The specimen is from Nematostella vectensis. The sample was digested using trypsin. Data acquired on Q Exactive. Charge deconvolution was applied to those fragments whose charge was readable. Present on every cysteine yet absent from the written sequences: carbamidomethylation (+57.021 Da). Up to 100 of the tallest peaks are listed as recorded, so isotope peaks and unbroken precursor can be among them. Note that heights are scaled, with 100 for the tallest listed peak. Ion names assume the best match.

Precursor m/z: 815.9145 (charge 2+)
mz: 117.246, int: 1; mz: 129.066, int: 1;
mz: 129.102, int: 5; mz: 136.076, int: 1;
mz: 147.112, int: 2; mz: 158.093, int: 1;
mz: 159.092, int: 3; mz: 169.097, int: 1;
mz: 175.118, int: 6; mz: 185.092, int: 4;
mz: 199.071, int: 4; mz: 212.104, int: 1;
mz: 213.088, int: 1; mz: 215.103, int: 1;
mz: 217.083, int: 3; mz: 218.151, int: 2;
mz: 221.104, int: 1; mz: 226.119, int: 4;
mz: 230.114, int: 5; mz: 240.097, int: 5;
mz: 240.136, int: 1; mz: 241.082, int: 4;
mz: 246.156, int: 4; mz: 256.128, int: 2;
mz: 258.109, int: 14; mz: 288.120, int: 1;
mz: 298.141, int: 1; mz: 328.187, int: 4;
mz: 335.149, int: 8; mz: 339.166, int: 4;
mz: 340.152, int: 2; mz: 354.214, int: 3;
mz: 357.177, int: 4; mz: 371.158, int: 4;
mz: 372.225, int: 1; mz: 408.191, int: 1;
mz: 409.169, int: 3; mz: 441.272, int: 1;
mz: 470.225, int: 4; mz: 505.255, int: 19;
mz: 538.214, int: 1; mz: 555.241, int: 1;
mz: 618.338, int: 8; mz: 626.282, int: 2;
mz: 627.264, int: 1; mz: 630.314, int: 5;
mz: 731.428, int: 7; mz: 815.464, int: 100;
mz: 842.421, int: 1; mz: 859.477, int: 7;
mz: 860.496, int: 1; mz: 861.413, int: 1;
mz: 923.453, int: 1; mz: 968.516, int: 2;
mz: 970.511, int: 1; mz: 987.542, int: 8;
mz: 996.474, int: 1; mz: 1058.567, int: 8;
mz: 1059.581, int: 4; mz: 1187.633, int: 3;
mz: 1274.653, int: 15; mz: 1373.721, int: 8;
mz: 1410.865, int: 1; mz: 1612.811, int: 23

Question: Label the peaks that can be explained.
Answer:
- 158.09: y1-NH3
- 175.12: y1
- 199.07: internal SE-H2O
- 217.08: internal SE
- 230.11: a2
- 240.10: b2-H2O
- 241.08: b2-NH3
- 258.11: b2
- 288.12: internal SEA
- 335.15: y2
- 339.17: b3-H2O
- 340.15: b3-NH3
- 357.18: b3
- 505.26: y4
- 555.24: b5-H2O
- 618.34: y5
- 626.28: b6-H2O
- 627.26: b6-NH3
- 731.43: y6
- 859.48: y7
- 970.51: y8-NH3
- 987.54: y8
- 1274.65: y11
- 1373.72: y12

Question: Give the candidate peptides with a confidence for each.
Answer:
- QEVSEAQQLIGICR: near certain, 99%

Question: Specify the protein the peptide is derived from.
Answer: Coatomer subunit alpha (NEMVEDRAFT_v1g187173, A7S9A4), residues 1045 to 1058.